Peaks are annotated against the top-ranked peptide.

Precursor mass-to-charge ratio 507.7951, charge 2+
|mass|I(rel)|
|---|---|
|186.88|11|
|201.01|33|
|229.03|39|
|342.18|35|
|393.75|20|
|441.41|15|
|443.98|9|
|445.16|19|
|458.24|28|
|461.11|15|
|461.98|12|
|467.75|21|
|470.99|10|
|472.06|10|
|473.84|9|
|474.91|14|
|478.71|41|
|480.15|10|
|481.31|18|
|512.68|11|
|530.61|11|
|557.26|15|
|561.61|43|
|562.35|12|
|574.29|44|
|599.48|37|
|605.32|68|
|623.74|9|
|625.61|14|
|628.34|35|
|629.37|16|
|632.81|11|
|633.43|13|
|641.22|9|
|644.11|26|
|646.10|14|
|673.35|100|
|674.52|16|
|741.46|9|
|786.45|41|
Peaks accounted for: 673.35 (y6), 574.29 (y5), 786.45 (y7), 229.03 (b2), 342.18 (b3), 201.01 (a2), 393.75 (y7++), 445.16 (y4), 674.52 (y6 isotope), 557.26 (y5-NH3), 641.22 (b6)
Interpretation: DLIVEAINK, 99%
PTMs: none
Calculated mass: 1013.5757 Da
Species: Schizosaccharomyces pombe
Order taken from the database: D1-L2, I7-K9

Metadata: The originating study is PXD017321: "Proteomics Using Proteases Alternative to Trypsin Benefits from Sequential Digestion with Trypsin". This one is from Schizosaccharomyces pombe OY26. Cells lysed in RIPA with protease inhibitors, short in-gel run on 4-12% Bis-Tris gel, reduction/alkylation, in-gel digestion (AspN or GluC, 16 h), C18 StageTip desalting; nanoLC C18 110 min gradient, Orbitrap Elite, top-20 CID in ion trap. Recorded for this sample: strain: oy26; material: whole cell lysate; extract: in-gel digest with AspN. The digesting enzyme was Asp-N. Spectra were recorded on LTQ Orbitrap Elite using CID fragmentation. MS2 resolution: low (0.5 m/z tolerance).